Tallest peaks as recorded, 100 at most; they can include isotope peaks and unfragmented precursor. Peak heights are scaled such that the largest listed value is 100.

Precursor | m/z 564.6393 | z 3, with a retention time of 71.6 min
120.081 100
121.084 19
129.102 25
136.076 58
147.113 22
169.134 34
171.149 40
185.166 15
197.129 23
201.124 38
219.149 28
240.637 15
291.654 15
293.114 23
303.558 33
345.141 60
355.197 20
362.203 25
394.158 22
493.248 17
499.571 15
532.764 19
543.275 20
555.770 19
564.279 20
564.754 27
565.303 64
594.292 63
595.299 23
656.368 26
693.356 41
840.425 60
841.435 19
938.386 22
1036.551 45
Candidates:
* VVTDQIPVFVTMSQK - 98%
Molecular formula: C76H126N18O23S
Intensity explained: 63%
Bond coverage: 8 of 14
From protein: Transmembrane glycoprotein NMB (GPNMB, A0AAA9T0T2)
Position in protein: 253-267
Precursor neutral mass: 1690.896 Da
Cleavage: one end was not made by the enzyme
Order not fixed by the main ion series: V1-Q5, P7-V8, S13-Q14
Labelled peaks: 120.081 [imm F]; 121.084 [imm F M+1]; 129.102 [y1-H2O]; 147.113 [y1]; 169.134 [internal PV-CO]; 171.149 [a2]; 197.129 [internal PV]; 201.124 [internal VT]; 345.141 [internal TDQ]; 362.203 [y3]; 493.248 [y4]; 543.275 [b5]; 594.292 [y5]; 595.299 [y5 M+1]; 656.368 [b6]; 693.356 [y6]; 840.425 [y7]; 841.435 [y7 M+1]; 1036.551 [y9]

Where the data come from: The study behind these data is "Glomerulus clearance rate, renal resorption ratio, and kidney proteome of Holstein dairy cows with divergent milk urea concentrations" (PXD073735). Material from Bos taurus was analysed. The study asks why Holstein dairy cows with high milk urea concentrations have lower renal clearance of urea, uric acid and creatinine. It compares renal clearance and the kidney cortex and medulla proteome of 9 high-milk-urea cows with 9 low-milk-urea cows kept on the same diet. The sample was digested using trypsin. Source instrument: Q Exactive HF.